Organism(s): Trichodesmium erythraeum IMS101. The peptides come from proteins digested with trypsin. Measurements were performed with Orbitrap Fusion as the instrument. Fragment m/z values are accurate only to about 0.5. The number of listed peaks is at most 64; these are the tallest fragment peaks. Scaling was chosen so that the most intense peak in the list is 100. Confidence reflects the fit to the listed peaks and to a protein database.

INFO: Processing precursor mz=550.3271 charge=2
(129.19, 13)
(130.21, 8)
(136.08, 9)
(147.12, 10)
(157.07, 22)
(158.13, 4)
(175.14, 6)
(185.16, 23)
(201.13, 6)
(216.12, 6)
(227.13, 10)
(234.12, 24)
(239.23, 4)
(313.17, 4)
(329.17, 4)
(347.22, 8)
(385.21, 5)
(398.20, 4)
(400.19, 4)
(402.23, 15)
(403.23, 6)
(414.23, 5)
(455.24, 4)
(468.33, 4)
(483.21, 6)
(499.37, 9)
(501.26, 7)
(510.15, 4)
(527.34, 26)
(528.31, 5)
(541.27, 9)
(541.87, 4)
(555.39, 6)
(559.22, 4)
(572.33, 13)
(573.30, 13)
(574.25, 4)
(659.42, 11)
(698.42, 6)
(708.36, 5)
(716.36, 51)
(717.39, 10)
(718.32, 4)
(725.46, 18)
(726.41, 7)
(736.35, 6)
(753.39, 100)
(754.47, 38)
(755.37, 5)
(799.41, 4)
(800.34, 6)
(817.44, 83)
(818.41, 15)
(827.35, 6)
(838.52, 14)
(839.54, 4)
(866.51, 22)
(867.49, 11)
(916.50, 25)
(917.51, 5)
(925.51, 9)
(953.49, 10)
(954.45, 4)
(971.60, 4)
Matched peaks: y1 +K 147.12; y2 +S 234.12; y3 +I 347.22; y5 +PE 573.30; b3 +RGV 313.17; b4 +T 414.23; b5 +L 527.34; b7 +PE 753.39; b8 +I 866.51; b9 +S 953.49; y2-H2O 216.12; y3-H2O 329.17; b7-NH3 736.35; a7 725.46; a8 838.52; a1 or y1-H2O 129.19; y9-H2O or a9 925.51; prec-H2O++ 541.27; b5 isotope 528.31; y5 isotope 574.25; b7 isotope 754.47; b8 isotope 867.49; b9 isotope 954.45
Peptide matches: {"RGVTLPEISK": "99%"}
Formula: C48H86N14O15; Theoretical neutral mass: 1098.6397 Da; Precursor error: -0.1 ppm; Matched intensity: 45%; Protein's organism: Trichodesmium erythraeum; Measured neutral mass: 1098.640 Da